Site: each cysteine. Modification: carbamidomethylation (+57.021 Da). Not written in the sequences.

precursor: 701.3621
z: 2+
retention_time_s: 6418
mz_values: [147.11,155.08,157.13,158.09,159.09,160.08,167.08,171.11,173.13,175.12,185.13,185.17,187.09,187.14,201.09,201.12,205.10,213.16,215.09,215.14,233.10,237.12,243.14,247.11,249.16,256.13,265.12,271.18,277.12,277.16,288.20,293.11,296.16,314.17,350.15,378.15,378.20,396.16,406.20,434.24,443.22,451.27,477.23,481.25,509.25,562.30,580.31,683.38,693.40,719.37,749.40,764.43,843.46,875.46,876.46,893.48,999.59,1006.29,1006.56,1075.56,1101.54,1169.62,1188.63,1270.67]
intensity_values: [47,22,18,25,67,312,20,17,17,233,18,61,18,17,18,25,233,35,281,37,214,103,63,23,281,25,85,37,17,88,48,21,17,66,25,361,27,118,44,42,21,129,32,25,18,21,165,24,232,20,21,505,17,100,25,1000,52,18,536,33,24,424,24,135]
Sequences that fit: {"MTYIEAIEYLR": "confident, 99%"}
Mods: none | Chemical formula: C64H100N14O19S | Precursor mass error: +6.2 ppm | Intensity explained: 86% | Cleavages seen: 10 of 10 | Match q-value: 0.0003 | Organism: Bombyx mori | Measured neutral mass: 1400.710 Da | Order not fixed by the main ion series: none
Peaks accounted for:
157.13: int. AI-CO
158.09: y1-NH3
175.12: y1
185.13: int. AI
201.09: int. EA
205.10: a2
215.09: b2-H2O
215.14: int. IE-CO
233.10: b2
237.12: int. TY-CO
243.14: int. IE
247.11: int. TY-H2O
249.16: int. YI-CO
265.12: int. TY
271.18: y2-NH3
277.16: int. YI
288.20: y2
293.11: int. EY
296.16: int. IEA-H2O
314.17: int. IEA
378.15: b3-H2O
378.20: int. TYI
396.16: b3
406.20: int. YIE
434.24: y3-NH3
443.22: int. EAIE
451.27: y3
477.23: int. YIEA
481.25: a4
509.25: b4
562.30: y4-H2O
580.31: y4
693.40: y5
764.43: y6
875.46: y7-H2O
876.46: y7-NH3
893.48: y7
1006.56: y8
1169.62: y9
1270.67: y10

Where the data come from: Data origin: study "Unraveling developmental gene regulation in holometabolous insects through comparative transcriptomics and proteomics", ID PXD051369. Organism: Bombyx mori. Sample conditions: material: whole animal; time: pupa, day 3 post-pupation; stage: pupa. Digestion of the proteins employed trypsin. Instrument: Orbitrap Exploris 480, HCD.